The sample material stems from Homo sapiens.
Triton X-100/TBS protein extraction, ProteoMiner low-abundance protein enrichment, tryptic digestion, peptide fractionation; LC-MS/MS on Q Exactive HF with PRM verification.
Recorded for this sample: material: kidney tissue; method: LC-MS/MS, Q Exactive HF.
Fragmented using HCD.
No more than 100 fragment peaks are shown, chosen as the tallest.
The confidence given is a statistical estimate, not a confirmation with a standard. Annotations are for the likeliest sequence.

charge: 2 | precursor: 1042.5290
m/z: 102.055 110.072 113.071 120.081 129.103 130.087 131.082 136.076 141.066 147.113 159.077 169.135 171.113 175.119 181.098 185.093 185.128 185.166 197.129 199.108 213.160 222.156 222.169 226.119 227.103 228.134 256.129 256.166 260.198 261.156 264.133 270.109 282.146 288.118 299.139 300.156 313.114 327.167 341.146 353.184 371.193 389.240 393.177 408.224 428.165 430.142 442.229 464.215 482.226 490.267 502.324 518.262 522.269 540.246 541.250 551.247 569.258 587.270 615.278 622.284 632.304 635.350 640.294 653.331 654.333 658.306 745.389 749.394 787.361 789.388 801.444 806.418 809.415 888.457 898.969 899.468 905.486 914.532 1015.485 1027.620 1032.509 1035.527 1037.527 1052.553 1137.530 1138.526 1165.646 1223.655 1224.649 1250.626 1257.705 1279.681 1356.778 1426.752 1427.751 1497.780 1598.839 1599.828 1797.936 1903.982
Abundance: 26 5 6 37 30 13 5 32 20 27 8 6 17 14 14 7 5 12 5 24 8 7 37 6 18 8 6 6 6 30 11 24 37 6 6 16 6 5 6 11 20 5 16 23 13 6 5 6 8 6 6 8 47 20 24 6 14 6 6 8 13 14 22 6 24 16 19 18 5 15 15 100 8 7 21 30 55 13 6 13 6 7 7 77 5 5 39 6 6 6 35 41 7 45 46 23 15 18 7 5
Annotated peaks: 147.113: y1 +K | 261.156: y2 +N | 408.224: y3 +F | 522.269: y4 +N | 635.350: y5 +L | 749.394: y6 +N | 806.418: y7 +G | 905.486: y8 +V | 1052.553: y9 +F | 1165.646: y10 +L | 1279.681: y11 +N | 1426.752: y12 +F | 1497.780: y13 +A | 1598.839: y14 +T | 898.969: y16++ +PT | 159.077: b2 +GT | 288.118: b3 +E | 587.270: b6 +PTT | 658.306: b7 +A | 1032.509: b10 +FNL | 129.103: y1-H2O | 130.087: y1-NH3 | 789.388: y7-NH3 | 888.457: y8-NH3 | 1035.527: y9-NH3 | 518.262: y9-NH3++ | 141.066: b2-H2O | 270.109: b3-H2O | 569.258: b6-H2O | 640.294: b7-H2O | 787.361: b8-H2O | 1015.485: b10-NH3 | 131.082: a2 | 171.113: int(PT-CO) | 181.098: int(PT-H2O) | 199.108: int(PT) | 227.103: int(EP) | 228.134: int(NL) | 282.146: int(PTT-H2O) | 300.156: int(PTT) | 371.193: int(PTTA) | 632.304: int(PTTAFN) | 102.055: Imm-E | 120.081: Imm-F | 899.468: y16++ 13C | 1427.751: y12 13C
Sequence: GTEPTTAFNLFVGNLNFNK
ID confidence: very high, 99%
Could also be: none found
Theoretical neutral mass: 2083.0375 Da; Precursor error: +2.9 ppm; Share of listed intensity explained: 66%; Stretches of unproven order: G1-T2, P4-T5